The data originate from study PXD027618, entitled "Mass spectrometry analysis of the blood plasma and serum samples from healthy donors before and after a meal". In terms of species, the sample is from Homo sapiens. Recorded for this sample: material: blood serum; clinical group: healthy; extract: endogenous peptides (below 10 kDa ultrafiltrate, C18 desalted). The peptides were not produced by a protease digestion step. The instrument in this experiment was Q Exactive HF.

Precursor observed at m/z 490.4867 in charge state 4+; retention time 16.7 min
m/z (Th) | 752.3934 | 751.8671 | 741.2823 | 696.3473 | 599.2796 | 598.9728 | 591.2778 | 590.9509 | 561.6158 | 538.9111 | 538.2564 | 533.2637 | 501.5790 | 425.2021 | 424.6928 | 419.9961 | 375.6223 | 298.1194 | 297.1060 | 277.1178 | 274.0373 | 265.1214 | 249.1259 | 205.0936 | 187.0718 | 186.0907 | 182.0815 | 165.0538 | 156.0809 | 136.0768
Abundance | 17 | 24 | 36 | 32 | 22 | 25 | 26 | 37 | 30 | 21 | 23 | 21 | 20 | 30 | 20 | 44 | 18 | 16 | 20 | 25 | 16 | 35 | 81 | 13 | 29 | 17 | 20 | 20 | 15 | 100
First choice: FEYQGKTEKHASQKDY (strong)
PTMs: none | Calculated monoisotopic mass: 1957.9170 Da | Bond coverage: 6 of 15 | Source protein: Src substrate cortactin (CTTN, Q14247) | Position in protein: 139-154 | Species: Homo sapiens | Observed mass: 1957.918 Da | Stretches of unproven order: F1-E2, Y3-Q4, G5-K9, H10-Q13
Assigned peaks:
182.0815  y1
297.1060  y2
425.2021  y3
424.6928  y7^2
696.3473  y12^2
561.6158  y14^3
277.1178  b2
751.8671  y13-17^2
249.1259  a2
136.0768  imm Y